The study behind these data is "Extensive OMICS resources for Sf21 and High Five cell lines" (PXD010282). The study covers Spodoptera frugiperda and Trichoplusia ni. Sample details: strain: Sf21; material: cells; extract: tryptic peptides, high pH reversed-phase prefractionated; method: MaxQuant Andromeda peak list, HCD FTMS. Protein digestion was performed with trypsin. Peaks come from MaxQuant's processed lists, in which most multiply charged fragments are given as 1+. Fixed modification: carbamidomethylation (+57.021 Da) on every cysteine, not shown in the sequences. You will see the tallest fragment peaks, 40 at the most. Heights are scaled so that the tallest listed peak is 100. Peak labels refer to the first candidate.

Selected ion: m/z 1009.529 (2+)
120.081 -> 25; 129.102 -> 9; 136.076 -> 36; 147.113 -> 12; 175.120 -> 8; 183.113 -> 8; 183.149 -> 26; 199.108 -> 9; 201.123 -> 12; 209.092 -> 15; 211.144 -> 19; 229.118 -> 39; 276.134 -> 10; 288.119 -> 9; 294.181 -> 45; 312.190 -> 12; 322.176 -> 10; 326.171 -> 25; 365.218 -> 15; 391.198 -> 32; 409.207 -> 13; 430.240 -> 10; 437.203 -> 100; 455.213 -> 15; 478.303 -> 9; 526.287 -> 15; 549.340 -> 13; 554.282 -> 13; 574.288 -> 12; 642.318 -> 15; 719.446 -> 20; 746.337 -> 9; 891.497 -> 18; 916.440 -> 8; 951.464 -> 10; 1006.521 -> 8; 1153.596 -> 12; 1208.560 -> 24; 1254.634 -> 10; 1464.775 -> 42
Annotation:
imm(F)	120.081
y1-18	129.102
y1	147.113
int(PL-28)	183.149
a2	199.108
int(LD-28)	201.123
b2-18	209.092
int(PL)	211.144
int(LD)	229.118
y2	294.181
a3	312.190
b3-18	322.176
int(PLD)	326.171
y3	365.218
b4-18	437.203
b4	455.213
y4	478.303
a5	526.287
y5	549.340
b5	554.282
int(PLTFD)	574.288
y7	719.446
y9	891.497
y10	1006.521
y11	1153.596
y12	1254.634
y14	1464.775
Best candidate: EPLDVPLTFDGDGLALAFK 99%
Modifications: none; Matched intensity: 74%; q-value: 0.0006; Order not fixed by the main ion series: E1-D4, P6-L7, G11-D12, G13-L14